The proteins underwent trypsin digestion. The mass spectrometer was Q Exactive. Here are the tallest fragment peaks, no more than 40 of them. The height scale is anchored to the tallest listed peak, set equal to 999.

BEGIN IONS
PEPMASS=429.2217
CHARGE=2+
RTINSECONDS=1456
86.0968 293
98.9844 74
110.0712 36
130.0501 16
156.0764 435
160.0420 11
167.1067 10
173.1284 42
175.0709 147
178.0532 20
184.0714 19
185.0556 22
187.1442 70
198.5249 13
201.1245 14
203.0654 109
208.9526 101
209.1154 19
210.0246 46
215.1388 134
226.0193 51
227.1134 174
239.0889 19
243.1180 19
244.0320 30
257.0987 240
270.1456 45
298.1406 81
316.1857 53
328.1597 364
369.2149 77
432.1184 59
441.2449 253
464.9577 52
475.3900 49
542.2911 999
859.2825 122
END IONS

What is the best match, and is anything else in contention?
1. DSITITAH	near certain

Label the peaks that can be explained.
| m/z | ion |
|---|---|
| 542.2911 | y5 |
| 156.0764 | y1 |
| 328.1597 | y3 |
| 86.0968 | Imm-L/I |
| 441.2449 | y4 |
| 227.1134 | y2 |
| 175.0709 | a2 |
| 215.1388 | internal IT |
| 203.0654 | b2 |
| 298.1406 | b3-H2O |
| 187.1442 | internal IT-CO |
| 316.1857 | internal TIT |
| 173.1284 | internal SI-CO |
| 110.0712 | Imm-H |
| 185.0556 | b2-H2O |
| 201.1245 | internal SI |

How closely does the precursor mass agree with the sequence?
The theoretical value, m/z 429.2218, yields a relative error of -0.2 ppm.

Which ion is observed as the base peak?
mz=542.2911; ion=y5; description=the last 5 residues (TITAH), charge 1+

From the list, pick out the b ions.
b2.

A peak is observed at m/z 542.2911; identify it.
The peak at m/z 542.2911 comes from y5, that is, the last 5 residues (TITAH), charge 1+.